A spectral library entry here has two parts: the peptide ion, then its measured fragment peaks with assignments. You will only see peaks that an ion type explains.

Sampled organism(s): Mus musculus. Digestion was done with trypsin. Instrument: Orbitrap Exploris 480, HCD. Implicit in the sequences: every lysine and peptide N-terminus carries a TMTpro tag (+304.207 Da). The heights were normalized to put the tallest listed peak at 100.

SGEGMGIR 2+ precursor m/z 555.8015
102.056 18 imm E
104.054 11 imm M
112.088 15 imm R-NH3
158.093 30 y1-NH3
175.119 100 y1
226.083 6 internal-GEG-H2O
244.093 9 internal-GEG
271.177 9 y2-NH3
288.203 17 y2
305.214 28 tag ion
328.198 12 y3-NH3
345.225 7 y3
392.247 8 b1
516.263 7 y5-NH3
533.288 52 y5
578.312 7 b3
635.334 30 b4
766.375 10 b5
823.397 26 b6
Chance of being right: 0.99

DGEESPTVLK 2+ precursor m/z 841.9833
171.113 3 internal-PT-CO
181.098 3 internal-PT-H2O
185.093 5 internal-SP
199.108 3 internal-PT
298.177 7 internal-PTV
305.215 30 tag ion
420.242 61 b1
451.321 100 y1
477.264 12 b2
564.406 65 y2
578.312 12 a3
606.307 31 b3
663.475 22 y3
707.356 15 a4
735.351 58 b4
764.525 6 y4
794.388 18 a5
804.372 18 b5-H2O
822.383 70 b5
861.575 64 y5
919.438 5 b6
948.607 20 y6
1002.475 20 b7-H2O
1020.484 40 b7
1077.652 11 y7
1091.556 19 a8
1101.543 15 b8-H2O
1119.552 34 b8
1232.636 24 b9
1263.715 18 y9
Chance of being right: 0.99

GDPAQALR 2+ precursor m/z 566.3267
101.072 4 imm Q
112.088 5 imm R-NH3
158.093 6 y1-NH3
175.119 27 y1
297.156 8 internal-PAQ
305.214 6 tag ion
359.241 2 y3
368.194 7 internal-PAQA
477.264 23 b2
481.279 3 internal-PAQAL
638.364 6 y6-NH3
645.355 6 b4
655.391 100 y6
773.416 6 b5
844.451 2 b6
Chance of being right: 0.98

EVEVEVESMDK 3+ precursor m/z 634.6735
102.056 28 imm E
104.053 17 imm M
201.124 10 internal-VE-CO
211.108 5 internal-VE-H2O
229.119 19 internal-VE
305.214 13 tag ion
434.258 20 b1
451.321 37 y1
505.332 3 a2
533.327 23 b2
566.349 58 y2
662.370 100 b3
697.389 14 y3
733.444 6 a4
761.439 51 b4
784.422 19 y4
862.487 7 a5
890.482 85 b5
895.454 4 y5-H2O
913.466 7 y5
989.550 7 b6
Chance of being right: 0.99

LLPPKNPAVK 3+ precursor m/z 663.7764
305.215 27 tag ion
390.304 28 a1
418.299 99 b1
451.321 54 y1
486.984 7 y8^3
503.389 11 a2
531.384 100 b2
550.391 19 y2
579.398 6 b5^2
621.428 6 y3
627.418 10 b6-H2O^2
636.423 15 b6^2
644.407 7 internal-PKN
681.445 10 y7^2
718.481 59 y4
720.468 9 b8^2
729.971 66 y8^2
741.461 38 internal-PPKN
770.003 5 b9^2
786.513 8 y9^2
832.525 15 y5
909.548 6 internal-PPKNPA
1361.876 5 y7
1458.933 13 y8
Chance of being right: 0.99